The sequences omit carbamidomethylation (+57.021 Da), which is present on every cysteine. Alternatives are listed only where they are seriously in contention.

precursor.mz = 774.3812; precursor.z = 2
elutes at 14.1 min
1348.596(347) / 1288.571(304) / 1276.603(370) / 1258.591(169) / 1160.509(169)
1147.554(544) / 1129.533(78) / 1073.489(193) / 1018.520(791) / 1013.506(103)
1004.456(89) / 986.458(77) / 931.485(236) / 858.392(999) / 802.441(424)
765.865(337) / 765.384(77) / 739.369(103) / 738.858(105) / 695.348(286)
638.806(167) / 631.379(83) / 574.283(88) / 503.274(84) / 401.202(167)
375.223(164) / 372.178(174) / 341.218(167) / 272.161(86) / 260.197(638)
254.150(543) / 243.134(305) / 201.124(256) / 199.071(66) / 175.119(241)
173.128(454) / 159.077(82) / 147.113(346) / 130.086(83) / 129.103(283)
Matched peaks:
y1-H2O 129.10
y1-NH3 130.09
y1 147.11
b2 159.08
int. LE 243.13
b3-H2O 254.15
y2 260.20
b3 272.16
int. LEE 372.18
y3 375.22
b4 401.20
y10^2 574.28
y5 631.38
y11^2 638.81
y12^2 695.35
y13^2 738.86
p-H2O^2 765.38
p-NH3^2 765.87
y7 802.44
y8 931.49
y9 1018.52
y10 1147.55
y11-H2O 1258.59
y11 1276.60
b12 1288.57
Proposed peptide: ASLEESEGNKQDLK
Estimated confidence: confident
Modifications: none
Molecular formula: C63H106N18O27
Monoisotopic mass: 1546.7475 Da
Error: +0.2 ppm
Share of listed intensity explained: 67%
Backbone bonds with an ion: 11 of 13
Protein's organism: Homo sapiens
Order not shown by the fragments: G8-N9, K10-Q11
Likely also present: TVSTSSQPEENVDR, charge 2, m/z 774.86; its peaks: y1 175.12, b2 201.12, y7 858.39, y8 986.46, y9 1073.49, b11 1160.51, y12 1348.60

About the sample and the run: organism=Homo sapiens. Sample details: run type: fraction series; strain: MHCC97H; material: cells; health: hepatocellular carcinoma; method: Q Exactive, data-dependent LC-MS/MS; fraction: fraction 13. Tandem mass spectra were obtained by HCD.